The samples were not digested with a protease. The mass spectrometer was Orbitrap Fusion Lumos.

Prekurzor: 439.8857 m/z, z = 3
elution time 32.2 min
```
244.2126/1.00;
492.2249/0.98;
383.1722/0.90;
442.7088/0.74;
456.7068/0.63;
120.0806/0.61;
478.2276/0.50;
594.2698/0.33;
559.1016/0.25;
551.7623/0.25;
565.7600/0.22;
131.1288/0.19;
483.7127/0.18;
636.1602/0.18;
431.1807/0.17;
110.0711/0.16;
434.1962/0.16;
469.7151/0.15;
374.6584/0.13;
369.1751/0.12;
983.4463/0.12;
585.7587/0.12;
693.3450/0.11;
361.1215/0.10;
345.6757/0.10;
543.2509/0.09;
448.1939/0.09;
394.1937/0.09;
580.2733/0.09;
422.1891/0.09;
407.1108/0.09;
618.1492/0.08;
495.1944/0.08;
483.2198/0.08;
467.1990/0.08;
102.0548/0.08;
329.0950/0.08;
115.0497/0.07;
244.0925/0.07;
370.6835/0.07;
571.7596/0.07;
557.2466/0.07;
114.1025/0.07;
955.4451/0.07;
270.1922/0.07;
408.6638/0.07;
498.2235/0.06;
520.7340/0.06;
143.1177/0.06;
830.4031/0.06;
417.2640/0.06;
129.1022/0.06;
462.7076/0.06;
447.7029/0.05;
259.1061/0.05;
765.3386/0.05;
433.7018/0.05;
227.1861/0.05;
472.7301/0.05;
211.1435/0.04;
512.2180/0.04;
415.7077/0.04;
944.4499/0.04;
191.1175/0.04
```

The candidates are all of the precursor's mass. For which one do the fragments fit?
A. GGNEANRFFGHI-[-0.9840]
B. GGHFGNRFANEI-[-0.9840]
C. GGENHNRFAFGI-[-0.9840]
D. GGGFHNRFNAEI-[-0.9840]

The answer is GGENHNRFAFGI-[-0.9840], option C.

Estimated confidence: 0.99
Peak identities:
ion	m/z
b2	115.0497
b3	244.0925
b5	495.1944
b7	765.3386
b7 2+	383.1722
b8 2+	456.7068
b9	983.4463
b9 2+	492.2249
b10 2+	565.7600
b11 2+	594.2698
b7-NH3 2+	374.6584
b8-H2O 2+	447.7029
b8-NH3 2+	448.1939
b9-H2O 2+	483.2198
b9-NH3 2+	483.7127
b10-NH3 2+	557.2466
b11-NH3 2+	585.7587
a5	467.1990
a9	955.4451
Imm-E	102.0548
Imm-H	110.0711
Imm-F	120.0806